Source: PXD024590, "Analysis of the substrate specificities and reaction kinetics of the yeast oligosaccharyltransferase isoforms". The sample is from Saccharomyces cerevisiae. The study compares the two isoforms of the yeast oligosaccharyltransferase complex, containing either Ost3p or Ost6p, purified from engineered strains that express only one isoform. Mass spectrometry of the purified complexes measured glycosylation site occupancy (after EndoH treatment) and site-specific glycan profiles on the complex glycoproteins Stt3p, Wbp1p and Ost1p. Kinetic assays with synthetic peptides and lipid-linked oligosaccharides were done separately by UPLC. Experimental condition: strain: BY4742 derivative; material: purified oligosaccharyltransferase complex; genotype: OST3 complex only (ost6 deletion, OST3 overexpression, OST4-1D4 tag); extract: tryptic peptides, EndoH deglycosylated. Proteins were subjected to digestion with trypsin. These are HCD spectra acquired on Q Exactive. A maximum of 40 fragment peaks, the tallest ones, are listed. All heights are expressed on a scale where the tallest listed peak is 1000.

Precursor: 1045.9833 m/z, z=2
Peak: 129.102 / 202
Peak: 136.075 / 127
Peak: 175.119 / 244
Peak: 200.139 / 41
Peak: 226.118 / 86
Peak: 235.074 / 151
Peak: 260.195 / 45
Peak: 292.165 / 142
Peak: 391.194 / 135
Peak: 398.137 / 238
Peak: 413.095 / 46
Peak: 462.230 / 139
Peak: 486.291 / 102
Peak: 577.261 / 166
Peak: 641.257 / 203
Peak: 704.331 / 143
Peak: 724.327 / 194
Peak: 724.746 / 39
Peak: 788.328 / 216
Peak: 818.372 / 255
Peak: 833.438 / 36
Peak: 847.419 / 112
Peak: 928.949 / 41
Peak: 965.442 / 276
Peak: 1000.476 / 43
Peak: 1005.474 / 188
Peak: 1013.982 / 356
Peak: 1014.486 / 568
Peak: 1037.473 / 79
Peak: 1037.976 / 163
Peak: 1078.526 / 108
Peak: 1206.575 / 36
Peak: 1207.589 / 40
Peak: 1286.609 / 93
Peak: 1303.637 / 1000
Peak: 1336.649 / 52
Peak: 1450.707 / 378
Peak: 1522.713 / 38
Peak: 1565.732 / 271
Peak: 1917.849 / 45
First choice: M[+15.9949]SYKDFPQLFNGGQATDR
Match confidence: very high, 99%
Intensity explained: 87%
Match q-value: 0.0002
From protein: Dolichyl-diphosphooligosaccharide--protein glycosyltransferase subunit STT3 (STT3, P39007)
Position in protein: 632-649
Organism: Saccharomyces cerevisiae
Residues whose order the peaks leave open: M1-S2, G12-Q14, T16-D17
Fragment annotation:
136.08	imm Y
175.12	y1
226.12	internal PQ
235.07	b2
292.17	internal YK
391.19	y3
398.14	b3
462.23	y4
577.26	b5-CH4SO
641.26	b5
704.33	y7
724.33	b6-CH4SO
788.33	b6
818.37	y8
847.42	y15²⁺
928.95	y16²⁺
965.44	y9
1013.98	precursor-CH4SO²⁺
1014.49	precursor-CH4SO²⁺ 13C
1037.47	precursor-NH3²⁺
1037.98	precursor-NH3²⁺ 13C
1078.53	y10
1206.58	y11
1286.61	y12-NH3
1303.64	y12
1450.71	y13
1565.73	y14